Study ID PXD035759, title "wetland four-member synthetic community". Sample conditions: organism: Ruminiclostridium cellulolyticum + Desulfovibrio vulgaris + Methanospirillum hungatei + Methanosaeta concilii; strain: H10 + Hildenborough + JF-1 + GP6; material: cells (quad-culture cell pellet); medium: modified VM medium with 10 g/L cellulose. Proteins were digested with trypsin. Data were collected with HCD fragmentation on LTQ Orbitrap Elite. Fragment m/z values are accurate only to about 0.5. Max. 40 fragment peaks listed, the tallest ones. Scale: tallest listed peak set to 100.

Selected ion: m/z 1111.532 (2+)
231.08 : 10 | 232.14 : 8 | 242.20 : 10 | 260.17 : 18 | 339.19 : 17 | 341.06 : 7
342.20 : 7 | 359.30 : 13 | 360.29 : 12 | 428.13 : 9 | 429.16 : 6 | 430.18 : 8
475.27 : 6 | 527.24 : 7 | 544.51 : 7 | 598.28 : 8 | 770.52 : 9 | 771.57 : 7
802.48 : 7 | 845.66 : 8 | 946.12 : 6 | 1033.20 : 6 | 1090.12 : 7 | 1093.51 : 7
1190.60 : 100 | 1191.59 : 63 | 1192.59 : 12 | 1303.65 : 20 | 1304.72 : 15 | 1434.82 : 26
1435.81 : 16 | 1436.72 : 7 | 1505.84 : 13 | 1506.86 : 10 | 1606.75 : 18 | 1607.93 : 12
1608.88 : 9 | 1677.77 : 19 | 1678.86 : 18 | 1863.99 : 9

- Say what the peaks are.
  475.27	y4
1093.51	y9
1190.60	y10
1303.65	y11
1434.82	y12
1505.84	y13
1606.75	y14
1677.77	y15
1863.99	y17
260.17	b2
359.30	b3
242.20	b2-H2O
341.06	b3-H2O
428.13	b4-H2O
527.24	b5-H2O
598.28	b6-H2O
770.52	b8-H2O
1191.59	y10 iso1
1304.72	y11 iso1
1435.81	y12 iso1
1506.86	y13 iso1
1607.93	y14 iso1
1678.86	y15 iso1

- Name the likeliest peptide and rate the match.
  1. QMVSVATAMIPFLENDDANR [0.99]

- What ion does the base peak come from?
  The ion y10 gives the peak at m/z 1190.60; it corresponds to the last 10 residues (PFLENDDANR), charge 1+.

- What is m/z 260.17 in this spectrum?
  m/z 260.17, ion b2, the first 2 residues (QM), charge 1+.

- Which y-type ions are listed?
  y4, y9, y10, y11, y12, y13, y14, y15 and y17.

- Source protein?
  DNA-directed RNA polymerase subunit beta (rpoB, B8I5N2, Ruminiclostridium cellulolyticum), residues 636 to 655.